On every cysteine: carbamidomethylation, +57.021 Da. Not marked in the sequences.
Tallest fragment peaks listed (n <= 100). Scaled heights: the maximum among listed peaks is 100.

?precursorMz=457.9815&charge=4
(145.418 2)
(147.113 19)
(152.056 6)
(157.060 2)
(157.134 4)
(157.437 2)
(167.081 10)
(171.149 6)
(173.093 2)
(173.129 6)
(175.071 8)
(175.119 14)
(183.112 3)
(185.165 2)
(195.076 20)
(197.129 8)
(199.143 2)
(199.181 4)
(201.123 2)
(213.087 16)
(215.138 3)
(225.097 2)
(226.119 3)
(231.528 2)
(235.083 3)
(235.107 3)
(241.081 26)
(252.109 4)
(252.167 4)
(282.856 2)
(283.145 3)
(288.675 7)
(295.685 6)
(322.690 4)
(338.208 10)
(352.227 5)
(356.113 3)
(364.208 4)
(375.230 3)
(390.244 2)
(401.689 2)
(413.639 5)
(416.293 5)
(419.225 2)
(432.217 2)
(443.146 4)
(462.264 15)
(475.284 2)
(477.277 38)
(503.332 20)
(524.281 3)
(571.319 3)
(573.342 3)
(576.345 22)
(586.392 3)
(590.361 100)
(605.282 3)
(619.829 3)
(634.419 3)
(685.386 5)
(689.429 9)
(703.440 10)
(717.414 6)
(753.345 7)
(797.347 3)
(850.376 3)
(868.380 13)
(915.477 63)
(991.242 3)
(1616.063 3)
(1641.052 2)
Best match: EEDSLNHETAISSLRK
Chance of being right: 99%
PTMs: none
Error: +0.3 ppm
Matched intensity: 36%
Bonds covered: 8 of 15
Order not fixed by the main ion series: D3-L5, H7-A10, L14-R15
Ion assignments: 147.113 (y1); 241.081 (b2-H2O); 252.167 (y4 2+); 295.685 (y5 2+); 352.227 (y6 2+); 356.113 (b3-H2O); 416.293 (y3); 419.225 (y11 3+); 443.146 (b4-H2O); 503.332 (y4); 524.281 (y14 3+); 571.319 (y10 2+); 573.342 (y5-NH3); 590.361 (y5); 619.829 (y11-NH3 2+); 703.440 (y6)

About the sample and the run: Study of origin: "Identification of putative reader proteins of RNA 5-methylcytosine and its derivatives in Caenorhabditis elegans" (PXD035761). Species sampled: Caenorhabditis elegans. The sample: material: whole worm lysate, RNA bait pulldown; time: gravid adult; medium: NGM plates with E. coli HB101. Protein cleavage by trypsin. Spectra from Q Exactive. Note that fragments of known charge are reported as if singly charged.